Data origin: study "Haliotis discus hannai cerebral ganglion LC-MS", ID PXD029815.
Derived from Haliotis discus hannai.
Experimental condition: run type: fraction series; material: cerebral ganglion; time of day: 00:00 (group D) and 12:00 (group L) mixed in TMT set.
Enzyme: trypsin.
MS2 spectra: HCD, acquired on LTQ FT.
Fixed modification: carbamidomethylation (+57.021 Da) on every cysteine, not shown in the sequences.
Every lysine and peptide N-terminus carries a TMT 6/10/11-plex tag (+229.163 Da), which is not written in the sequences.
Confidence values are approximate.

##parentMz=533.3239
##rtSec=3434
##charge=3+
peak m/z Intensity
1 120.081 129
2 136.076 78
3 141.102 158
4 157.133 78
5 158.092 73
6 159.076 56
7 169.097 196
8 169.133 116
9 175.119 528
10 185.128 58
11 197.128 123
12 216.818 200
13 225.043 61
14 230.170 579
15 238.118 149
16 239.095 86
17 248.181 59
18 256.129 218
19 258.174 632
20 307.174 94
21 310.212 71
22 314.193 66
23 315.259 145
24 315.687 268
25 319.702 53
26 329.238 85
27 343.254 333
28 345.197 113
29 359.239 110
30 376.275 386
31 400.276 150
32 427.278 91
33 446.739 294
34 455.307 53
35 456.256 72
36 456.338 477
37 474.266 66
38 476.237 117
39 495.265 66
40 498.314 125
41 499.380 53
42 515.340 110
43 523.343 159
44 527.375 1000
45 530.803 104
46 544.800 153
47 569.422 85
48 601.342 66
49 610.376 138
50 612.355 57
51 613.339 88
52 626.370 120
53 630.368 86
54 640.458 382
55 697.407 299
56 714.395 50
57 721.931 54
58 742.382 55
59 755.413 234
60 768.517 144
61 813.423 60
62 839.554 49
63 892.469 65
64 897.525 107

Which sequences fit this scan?
LLALQAEN[Deamidated]ALRR [0.99]

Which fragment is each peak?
{"int(LA-CO)": 157.133, "y1-NH3": 158.092, "y1": 175.119, "int(LA)": 185.128, "tag ion": 230.170, "y4++": 258.174, "y5-NH3++": 307.174, "y2-NH3": 314.193, "a1": 315.259, "y5++": 315.687, "b1": 343.254, "y3-NH3": 427.278, "int(N[Deamidated]ALR)": 456.256, "b2": 456.338, "y4-NH3": 498.314, "a3": 499.380, "y4": 515.340, "b3": 527.375, "y5-NH3": 613.339, "y5": 630.368, "b4": 640.458, "y6-NH3": 742.382, "b5": 768.517, "y7-NH3": 813.423, "b6": 839.554}

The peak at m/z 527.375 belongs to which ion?
Assignment for m/z 527.375: b3, i.e. the first 3 residues (LLA), charge 1+.

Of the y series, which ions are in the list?
y1, y4 and y5.